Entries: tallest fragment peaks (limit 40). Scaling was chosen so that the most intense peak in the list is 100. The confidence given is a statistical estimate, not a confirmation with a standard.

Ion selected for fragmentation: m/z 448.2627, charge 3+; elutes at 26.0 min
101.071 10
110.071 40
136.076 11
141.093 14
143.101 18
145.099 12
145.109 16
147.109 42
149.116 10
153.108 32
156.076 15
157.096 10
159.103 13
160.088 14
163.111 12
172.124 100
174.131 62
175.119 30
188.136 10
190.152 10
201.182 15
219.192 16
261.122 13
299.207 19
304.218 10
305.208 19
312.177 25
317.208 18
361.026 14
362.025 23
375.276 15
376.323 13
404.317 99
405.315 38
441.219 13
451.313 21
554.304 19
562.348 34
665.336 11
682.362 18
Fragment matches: 175.119 -> y1, 312.177 -> y2, 441.219 -> y3, 554.304 -> y4, 682.362 -> y5, 562.348 -> b3, 665.336 -> y5-NH3, 101.071 -> imm. Q, 110.071 -> imm. H
Call: (+304.21)-VTGVQLEHR
Probability correct: 99%
PTMs: an iTRAQ 8-plex tag on the N-terminus | Explained intensity: 21% | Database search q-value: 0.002 | Protein: Putative secreted protein (C7M84_024561, A0A3R7PZP5)

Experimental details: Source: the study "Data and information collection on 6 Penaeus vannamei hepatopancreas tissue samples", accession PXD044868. Derived from Penaeus vannamei. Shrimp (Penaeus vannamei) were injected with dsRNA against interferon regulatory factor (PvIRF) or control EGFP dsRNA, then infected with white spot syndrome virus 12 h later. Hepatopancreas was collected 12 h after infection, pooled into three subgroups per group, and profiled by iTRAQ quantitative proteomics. Recorded for this sample: material: hepatopancreas; treatment: white spot syndrome virus infection; time: 12 h post infection. Protease: trypsin. Measurements were performed with Q Exactive HF as the instrument.